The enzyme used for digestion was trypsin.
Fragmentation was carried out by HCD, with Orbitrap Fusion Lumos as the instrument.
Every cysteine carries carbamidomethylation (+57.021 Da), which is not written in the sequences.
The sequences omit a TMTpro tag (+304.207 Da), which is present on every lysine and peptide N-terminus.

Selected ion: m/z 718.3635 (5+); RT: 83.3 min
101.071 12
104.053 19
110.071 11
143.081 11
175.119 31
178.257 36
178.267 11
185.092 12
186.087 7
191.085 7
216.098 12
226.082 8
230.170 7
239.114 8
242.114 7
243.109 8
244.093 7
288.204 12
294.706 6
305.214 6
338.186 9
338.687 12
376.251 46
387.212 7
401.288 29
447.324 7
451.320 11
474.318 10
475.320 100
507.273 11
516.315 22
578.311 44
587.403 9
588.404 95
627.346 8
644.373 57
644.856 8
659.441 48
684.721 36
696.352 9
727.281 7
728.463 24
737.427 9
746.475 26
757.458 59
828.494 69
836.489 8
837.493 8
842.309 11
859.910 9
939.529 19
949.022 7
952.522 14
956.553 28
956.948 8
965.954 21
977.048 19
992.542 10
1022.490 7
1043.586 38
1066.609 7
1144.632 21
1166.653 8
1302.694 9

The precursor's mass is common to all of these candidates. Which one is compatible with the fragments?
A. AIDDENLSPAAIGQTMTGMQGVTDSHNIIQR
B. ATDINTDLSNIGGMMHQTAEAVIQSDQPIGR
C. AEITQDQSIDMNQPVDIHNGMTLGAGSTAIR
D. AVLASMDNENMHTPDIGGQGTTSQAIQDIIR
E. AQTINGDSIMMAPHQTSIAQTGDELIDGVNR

Answer: D, AVLASMDNENMHTPDIGGQGTTSQAIQDIIR. The counts of b and y ions that match are 2 for A, 3 for B, 3 for C, 20 for D and 2 for E.

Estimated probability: 99%
Peak identities: Imm-Q = 101.071, Imm-M = 104.053, Imm-H = 110.071, y1+ = 175.119, GQ internal = 186.087, SQ internal = 216.098, NE-H2O internal = 226.082, HT internal = 239.114, GGQ internal = 243.109, NE internal = 244.093, y2+ = 288.204, cleaved tag = 305.214, b1+ = 376.251, y3+ = 401.288, a2+ = 447.324, b2+ = 475.320, y4+ = 516.315, b3+ = 588.404, y5-NH3+ = 627.346, y5+ = 644.373, b4+ = 659.441, b5-H2O+ = 728.463, b5+ = 746.475, y6+ = 757.458, y7+ = 828.494, b13++ = 859.910, y8-NH3+ = 939.529, y8+ = 956.553, b15-H2O++ = 956.948, b15++ = 965.954, b7+ = 992.542, b16++ = 1022.490, y9+ = 1043.586, y10+ = 1144.632, y12+ = 1302.694